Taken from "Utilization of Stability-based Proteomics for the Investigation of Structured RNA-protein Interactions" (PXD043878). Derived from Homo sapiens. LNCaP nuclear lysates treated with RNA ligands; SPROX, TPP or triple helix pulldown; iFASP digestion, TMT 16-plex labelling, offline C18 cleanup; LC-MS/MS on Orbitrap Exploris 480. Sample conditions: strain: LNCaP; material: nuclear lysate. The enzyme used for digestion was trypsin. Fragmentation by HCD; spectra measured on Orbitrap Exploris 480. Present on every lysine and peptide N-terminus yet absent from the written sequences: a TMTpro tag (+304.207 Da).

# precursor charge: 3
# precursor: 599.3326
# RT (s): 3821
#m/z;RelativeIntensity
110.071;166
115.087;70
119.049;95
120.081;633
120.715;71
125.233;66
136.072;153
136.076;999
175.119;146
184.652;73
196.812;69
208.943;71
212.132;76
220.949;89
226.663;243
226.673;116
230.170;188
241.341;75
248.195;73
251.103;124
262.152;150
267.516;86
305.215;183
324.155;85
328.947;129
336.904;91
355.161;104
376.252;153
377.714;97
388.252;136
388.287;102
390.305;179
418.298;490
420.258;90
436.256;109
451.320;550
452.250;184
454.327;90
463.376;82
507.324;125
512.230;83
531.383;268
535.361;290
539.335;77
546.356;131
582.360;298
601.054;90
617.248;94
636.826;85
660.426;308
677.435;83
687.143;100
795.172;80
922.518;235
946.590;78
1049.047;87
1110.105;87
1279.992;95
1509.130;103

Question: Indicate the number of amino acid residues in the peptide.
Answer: The peptide is 9 residues long.

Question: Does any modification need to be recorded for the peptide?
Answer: Negative.

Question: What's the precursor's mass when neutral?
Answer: Result 1794.976 Da; calc: (m/z − 1.00728) × 3.

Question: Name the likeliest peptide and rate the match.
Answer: ILEFDYEMK - confident, 99%

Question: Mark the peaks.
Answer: 120.081 -> imm F | 136.076 -> imm Y | 305.215 -> cleaved tag | 390.305 -> a1 | 418.298 -> b1 | 451.320 -> y1 | 531.383 -> b2 | 582.360 -> y2 | 660.426 -> b3 | 922.518 -> b5

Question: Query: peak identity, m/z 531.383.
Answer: The peak at m/z 531.383 belongs to b2, i.e. the first 2 residues (IL), charge 1+.